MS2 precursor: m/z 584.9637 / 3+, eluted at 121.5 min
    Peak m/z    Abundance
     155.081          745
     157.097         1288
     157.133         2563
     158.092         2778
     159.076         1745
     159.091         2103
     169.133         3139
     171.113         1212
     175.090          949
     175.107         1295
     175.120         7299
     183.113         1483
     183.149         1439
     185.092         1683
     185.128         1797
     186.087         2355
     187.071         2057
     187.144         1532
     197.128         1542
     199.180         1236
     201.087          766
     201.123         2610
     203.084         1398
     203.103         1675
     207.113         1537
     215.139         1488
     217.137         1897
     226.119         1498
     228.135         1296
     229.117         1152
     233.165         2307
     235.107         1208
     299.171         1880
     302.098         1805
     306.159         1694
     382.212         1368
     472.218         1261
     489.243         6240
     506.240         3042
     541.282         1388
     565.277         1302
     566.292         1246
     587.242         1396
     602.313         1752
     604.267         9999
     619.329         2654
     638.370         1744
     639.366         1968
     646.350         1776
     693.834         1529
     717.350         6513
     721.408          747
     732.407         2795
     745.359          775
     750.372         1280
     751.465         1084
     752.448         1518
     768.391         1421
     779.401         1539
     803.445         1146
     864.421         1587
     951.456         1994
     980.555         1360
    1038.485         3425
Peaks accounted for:
  175.120 y1 +R
  489.243 y4 +NAE
  604.267 y5 +D
  717.350 y6 +I
  864.421 y7 +F
  951.456 y8 +S
  1038.485 y9 +S
  203.103 b2 +TT
  602.313 b6
  158.092 y1-17
  472.218 y4-17
  587.242 y5-17
  185.092 b2-18
  175.107 a2
  299.171 internal LNA
Peptide candidates:
1. TTTLNALSSFIDNAER: confident, 99%
PTMs: none
Share of listed intensity explained: 39%
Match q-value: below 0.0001
Source protein: Type II/IV secretion system protein, TadA subfamily (SPO3090, Q5LNW3)
Protein positions: 267-282
Order taken from the database: T3-A6, N13-E15

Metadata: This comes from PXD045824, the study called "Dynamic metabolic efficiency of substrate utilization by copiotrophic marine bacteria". The study's record names Alteromonas macleodii and Ruegeria pomeroyi DSS-3. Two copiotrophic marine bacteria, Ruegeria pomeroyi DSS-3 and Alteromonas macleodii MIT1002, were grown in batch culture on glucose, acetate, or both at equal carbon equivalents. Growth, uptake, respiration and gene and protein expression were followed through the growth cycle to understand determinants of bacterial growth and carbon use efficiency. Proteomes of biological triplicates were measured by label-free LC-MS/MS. Experimental condition: strain: DSS-3; material: cells; medium: glucose + acetate. Peptides were produced with trypsin as the protease. The experiment used Orbitrap Fusion as its mass spectrometer.